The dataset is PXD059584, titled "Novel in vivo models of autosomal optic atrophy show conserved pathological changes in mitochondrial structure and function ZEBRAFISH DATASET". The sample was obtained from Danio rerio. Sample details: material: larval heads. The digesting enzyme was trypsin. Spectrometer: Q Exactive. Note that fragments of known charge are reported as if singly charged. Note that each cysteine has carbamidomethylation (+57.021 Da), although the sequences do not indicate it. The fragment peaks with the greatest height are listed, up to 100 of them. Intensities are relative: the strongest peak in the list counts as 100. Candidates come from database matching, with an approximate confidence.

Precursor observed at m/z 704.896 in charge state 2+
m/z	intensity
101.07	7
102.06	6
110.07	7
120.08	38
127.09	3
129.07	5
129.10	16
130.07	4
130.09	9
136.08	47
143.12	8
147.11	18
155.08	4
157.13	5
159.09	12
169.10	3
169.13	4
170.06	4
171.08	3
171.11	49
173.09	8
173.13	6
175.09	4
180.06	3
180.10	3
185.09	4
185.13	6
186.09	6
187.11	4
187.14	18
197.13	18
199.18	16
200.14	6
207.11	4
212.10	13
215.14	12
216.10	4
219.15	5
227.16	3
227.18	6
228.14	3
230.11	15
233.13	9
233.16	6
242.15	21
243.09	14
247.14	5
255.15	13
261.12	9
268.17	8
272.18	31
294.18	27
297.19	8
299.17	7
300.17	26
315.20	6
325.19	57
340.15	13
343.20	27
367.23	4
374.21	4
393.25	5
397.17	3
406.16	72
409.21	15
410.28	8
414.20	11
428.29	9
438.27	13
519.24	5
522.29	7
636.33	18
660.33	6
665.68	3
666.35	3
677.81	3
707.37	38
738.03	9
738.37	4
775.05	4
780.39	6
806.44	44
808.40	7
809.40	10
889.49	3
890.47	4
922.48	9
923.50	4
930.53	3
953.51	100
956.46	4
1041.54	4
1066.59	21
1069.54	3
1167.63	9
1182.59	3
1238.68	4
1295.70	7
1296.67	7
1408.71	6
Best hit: LGATIFVANLDFK, 99%
Modifications: none | Chemical formula: C67H105N15O18 | Cleavages seen: 12 of 12 | Protein: Myelin expression factor 2 (myef2, Q32PS6) | Protein's organism: Danio rerio | Observed mass: 1407.777 Da
Ion assignments: 101.07 int(GA-CO), 120.08 imm F, 129.07 int(GA), 129.10 y1-H2O, 130.09 y1-NH3, 143.12 a2, 147.11 y1, 155.08 int(AT-H2O), 171.11 b2, 173.09 int(AT), 186.09 int(AN), 187.14 int(TI-CO), 197.13 int(TI-H2O), 200.14 int(NL-CO), 212.10 int(GAT-H2O), 215.14 int(TI), 219.15 int(FV-CO), 228.14 int(NL), 230.11 int(GAT), 242.15 b3, 247.14 int(FV), 294.18 y2, 299.17 int(ANL), 315.20 a4, 325.19 b4-H2O, 343.20 b4, 409.21 y3, 414.20 int(ANLD), 438.27 b5-H2O, 522.29 y4, 636.33 y5, 707.37 y6, 806.44 y7, 953.51 y8, 1066.59 y9, 1238.68 y11, 1295.70 y12